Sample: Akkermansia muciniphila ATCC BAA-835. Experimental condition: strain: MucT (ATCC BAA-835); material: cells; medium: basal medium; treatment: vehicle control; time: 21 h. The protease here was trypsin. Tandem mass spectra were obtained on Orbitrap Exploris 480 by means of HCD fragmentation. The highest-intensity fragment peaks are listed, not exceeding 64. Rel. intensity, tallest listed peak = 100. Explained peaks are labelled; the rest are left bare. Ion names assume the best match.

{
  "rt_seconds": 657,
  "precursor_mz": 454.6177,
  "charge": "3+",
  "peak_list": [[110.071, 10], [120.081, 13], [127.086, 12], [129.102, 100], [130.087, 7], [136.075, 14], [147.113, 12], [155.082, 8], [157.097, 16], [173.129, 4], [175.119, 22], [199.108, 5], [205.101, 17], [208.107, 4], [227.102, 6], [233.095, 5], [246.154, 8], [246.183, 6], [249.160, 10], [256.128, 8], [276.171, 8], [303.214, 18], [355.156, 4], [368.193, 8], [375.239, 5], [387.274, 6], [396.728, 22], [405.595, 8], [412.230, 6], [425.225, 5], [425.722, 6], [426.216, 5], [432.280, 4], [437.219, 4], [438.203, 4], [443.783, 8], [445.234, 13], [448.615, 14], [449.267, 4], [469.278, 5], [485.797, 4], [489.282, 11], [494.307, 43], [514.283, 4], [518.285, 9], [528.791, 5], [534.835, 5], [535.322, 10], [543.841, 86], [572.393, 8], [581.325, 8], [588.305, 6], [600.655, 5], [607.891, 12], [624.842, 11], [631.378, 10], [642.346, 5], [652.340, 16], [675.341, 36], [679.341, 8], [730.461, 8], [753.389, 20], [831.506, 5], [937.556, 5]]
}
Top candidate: no confident match